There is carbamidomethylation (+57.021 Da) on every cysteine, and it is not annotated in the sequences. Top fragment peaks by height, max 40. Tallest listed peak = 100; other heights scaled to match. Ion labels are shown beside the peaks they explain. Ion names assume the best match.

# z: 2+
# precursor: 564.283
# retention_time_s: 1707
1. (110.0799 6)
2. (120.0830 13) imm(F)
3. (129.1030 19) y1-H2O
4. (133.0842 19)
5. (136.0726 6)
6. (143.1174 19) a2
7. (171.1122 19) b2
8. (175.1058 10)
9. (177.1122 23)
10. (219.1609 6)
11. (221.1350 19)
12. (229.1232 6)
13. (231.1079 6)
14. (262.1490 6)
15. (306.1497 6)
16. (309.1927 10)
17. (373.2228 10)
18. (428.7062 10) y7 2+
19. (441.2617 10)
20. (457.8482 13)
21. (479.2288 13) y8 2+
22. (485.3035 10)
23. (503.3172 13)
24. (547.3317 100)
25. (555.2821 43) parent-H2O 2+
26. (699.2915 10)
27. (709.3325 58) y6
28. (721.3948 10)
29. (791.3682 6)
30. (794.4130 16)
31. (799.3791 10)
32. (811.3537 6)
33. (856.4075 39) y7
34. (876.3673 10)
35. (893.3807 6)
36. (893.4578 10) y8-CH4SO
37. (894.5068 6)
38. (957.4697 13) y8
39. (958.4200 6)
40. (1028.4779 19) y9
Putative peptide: VATFGMNLM(+15.99)K [60%]; or VATFGM(+15.99)NLMK [30%]
The peaks do not settle the modification site.
Source protein: phosphoenolpyruvate carboxylase (CEY00_Acc28561, A0A2R6PH86) | Residues: 549-558 | Species: Actinidia chinensis | Observed mass: 1126.551 Da

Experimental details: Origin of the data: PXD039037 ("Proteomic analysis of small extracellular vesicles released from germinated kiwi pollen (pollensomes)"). Species of origin: Actinidia chinensis. The sample: material: extracellular vesicles from pollen; treatment: germinated pollen; medium: germination medium (10% sucrose, boric acid, calcium nitrate). Digest: trypsin. Analysis was carried out on TripleTOF 6600.